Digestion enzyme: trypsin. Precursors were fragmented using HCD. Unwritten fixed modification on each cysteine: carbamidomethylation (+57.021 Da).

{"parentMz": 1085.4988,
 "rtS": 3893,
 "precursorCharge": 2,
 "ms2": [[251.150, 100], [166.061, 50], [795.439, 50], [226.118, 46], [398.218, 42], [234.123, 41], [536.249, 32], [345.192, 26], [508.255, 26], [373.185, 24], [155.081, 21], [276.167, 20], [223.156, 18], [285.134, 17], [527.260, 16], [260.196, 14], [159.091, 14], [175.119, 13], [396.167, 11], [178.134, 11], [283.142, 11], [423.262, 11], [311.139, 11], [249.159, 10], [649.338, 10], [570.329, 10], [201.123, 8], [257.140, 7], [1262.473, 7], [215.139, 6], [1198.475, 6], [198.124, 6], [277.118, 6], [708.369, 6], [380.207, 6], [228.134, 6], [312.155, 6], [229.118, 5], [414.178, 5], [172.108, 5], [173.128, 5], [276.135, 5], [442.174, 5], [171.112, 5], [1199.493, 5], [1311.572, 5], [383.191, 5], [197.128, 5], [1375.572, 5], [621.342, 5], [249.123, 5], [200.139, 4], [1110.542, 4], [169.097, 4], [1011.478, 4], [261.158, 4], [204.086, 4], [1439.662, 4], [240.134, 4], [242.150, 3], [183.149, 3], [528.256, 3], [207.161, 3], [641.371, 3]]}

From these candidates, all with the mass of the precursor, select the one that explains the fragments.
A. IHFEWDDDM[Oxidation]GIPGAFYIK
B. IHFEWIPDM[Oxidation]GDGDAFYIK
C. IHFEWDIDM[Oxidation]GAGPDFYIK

A, which is IHFEWDDDM[Oxidation]GIPGAFYIK.

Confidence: almost certain
Fragment ions: 260.20: y2, 423.26: y3, 570.33: y4, 641.37: y5, 795.44: y7, 251.15: b2, 398.22: b3, 527.26: b4, 1262.47: b10, 1375.57: b11, 1439.66: y13-18, 380.21: b3-18, 1198.48: b10-64, 223.16: a2, 226.12: int. PGA, 276.14: int. GAF, 373.19: int. PGAF, 396.17: int. HFE-18, 414.18: int. HFE, 536.25: int. PGAFY, 649.34: int. PGAFYI, 159.09: imm(W)